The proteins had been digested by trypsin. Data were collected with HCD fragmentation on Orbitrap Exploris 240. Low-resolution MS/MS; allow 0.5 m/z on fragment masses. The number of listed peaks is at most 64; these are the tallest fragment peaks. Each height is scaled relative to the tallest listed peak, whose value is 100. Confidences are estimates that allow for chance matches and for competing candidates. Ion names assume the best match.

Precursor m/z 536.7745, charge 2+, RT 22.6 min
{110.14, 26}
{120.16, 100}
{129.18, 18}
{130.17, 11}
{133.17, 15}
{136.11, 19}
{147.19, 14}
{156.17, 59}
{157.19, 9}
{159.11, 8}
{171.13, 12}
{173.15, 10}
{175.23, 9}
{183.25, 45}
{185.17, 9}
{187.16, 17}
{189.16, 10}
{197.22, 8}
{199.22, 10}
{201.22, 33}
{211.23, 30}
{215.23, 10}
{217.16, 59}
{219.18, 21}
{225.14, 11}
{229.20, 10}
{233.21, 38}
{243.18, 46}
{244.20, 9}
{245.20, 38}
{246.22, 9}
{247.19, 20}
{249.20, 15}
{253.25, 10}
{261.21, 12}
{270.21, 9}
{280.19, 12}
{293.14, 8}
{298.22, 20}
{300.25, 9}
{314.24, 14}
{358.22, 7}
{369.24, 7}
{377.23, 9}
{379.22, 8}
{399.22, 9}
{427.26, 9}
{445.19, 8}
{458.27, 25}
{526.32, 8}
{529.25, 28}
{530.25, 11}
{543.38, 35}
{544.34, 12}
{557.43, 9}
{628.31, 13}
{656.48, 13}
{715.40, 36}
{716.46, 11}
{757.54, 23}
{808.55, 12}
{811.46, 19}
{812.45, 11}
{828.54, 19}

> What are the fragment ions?
a2 (217.16), y1 (156.17), y2 (243.18), b2 (245.20), y8 (715.40), y6 (529.25), imm H (110.14), y5 (458.27), y9 (828.54), y3 (314.24), y7 (628.31), y2-H2O (225.14), y8 iso1 (716.46), y6 iso1 (530.25), b4-H2O (427.26), b5-H2O (526.32), b4 (445.19)

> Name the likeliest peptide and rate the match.
FPLSVAGSASH
Confidence in the match: 0.99

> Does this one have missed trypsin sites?
None.

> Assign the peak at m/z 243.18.
The ion observed at m/z 243.18 is y2. It represents the last 2 residues (SH), charge 1+.

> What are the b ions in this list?
b2 and b4.